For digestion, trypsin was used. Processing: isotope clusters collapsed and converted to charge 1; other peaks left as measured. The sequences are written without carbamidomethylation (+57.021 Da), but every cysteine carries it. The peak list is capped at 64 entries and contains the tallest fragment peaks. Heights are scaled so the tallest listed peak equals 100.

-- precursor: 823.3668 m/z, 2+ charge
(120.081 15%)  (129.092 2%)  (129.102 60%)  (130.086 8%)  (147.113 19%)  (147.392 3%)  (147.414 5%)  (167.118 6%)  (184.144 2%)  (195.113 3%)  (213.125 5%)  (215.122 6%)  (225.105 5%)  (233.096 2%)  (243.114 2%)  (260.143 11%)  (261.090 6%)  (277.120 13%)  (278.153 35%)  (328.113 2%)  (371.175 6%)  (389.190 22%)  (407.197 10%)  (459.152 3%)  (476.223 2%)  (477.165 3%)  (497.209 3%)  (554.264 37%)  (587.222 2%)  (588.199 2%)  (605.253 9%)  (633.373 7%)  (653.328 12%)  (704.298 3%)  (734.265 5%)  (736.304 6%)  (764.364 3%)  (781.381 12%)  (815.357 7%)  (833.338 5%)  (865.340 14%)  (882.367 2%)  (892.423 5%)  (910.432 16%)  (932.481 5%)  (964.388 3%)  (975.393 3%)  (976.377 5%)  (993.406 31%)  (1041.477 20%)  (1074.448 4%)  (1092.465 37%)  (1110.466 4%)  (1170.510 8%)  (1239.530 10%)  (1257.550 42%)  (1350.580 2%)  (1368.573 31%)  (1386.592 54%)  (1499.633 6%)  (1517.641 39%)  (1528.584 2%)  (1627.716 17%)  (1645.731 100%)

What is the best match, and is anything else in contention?
1) KMESEMEQVFEMK [0.99]

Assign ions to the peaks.
* 120.081 = F immonium
* 129.102 = y1-18
* 130.086 = y1-17
* 147.113 = y1
* 233.096 = ME-28 internal
* 243.114 = b2-17
* 260.143 = b2
* 261.090 = ME internal
* 277.120 = FE internal
* 278.153 = y2
* 371.175 = b3-18
* 389.190 = b3
* 407.197 = y3
* 476.223 = b4
* 477.165 = MESE internal
* 497.209 = b8^2
* 554.264 = y4
* 605.253 = b5
* 653.328 = y5
* 736.304 = b6
* 764.364 = y6-17
* 781.381 = y6
* 865.340 = b7
* 892.423 = y7-18
* 910.432 = y7
* 975.393 = b8-18
* 976.377 = b8-17
* 993.406 = b8
* 1041.477 = y8
* 1074.448 = b9-18
* 1092.465 = b9
* 1170.510 = y9
* 1239.530 = b10
* 1257.550 = y10
* 1350.580 = b11-18
* 1368.573 = b11
* 1386.592 = y11
* 1499.633 = b12
* 1517.641 = y12
* 1645.731 = p